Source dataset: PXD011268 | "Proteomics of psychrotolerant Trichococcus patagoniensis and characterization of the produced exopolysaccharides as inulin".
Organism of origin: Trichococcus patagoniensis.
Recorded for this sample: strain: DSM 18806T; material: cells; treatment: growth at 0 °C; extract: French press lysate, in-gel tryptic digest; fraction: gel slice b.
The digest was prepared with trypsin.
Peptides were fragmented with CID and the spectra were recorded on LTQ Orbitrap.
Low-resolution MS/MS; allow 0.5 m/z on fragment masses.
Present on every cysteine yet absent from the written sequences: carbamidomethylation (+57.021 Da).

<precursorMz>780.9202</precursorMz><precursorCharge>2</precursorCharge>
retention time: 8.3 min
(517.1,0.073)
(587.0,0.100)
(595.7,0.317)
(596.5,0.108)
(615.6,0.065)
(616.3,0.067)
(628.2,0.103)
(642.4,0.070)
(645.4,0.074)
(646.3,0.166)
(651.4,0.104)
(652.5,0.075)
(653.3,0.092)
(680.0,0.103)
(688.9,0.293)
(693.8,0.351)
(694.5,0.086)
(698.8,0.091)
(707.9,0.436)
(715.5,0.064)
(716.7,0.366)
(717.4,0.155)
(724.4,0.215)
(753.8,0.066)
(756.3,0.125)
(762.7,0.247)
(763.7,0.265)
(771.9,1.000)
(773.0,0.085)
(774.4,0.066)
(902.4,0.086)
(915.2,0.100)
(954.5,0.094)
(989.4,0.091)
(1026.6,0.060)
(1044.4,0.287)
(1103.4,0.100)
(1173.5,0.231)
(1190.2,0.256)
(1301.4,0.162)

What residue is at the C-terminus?
K, lysine.

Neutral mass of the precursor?
1559.826 Da, found by subtracting 1.00728 from the m/z and multiplying the difference by 2.

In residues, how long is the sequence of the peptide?
14 residues in total.

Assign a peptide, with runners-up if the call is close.
  LAADSNSKKEEQIK (confidence 99%)

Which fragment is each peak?
  517.1 y4+
  646.3 y5+
  774.4 y6+
  902.4 y7+
  989.4 y8+
  1103.4 y9+
  595.7 y10++
  653.3 y11++
  688.9 y12++
  724.4 y13++
  915.2 b9+
  1044.4 b10+
  1173.5 b11+
  1301.4 b12+
  651.4 b12++
  707.9 b13++
  628.2 y5-H2O+
  756.3 y6-H2O+
  715.5 y13-H2O++
  1026.6 b10-H2O+
  771.9 prec-H2O++

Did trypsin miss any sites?
2: after K8 and K9.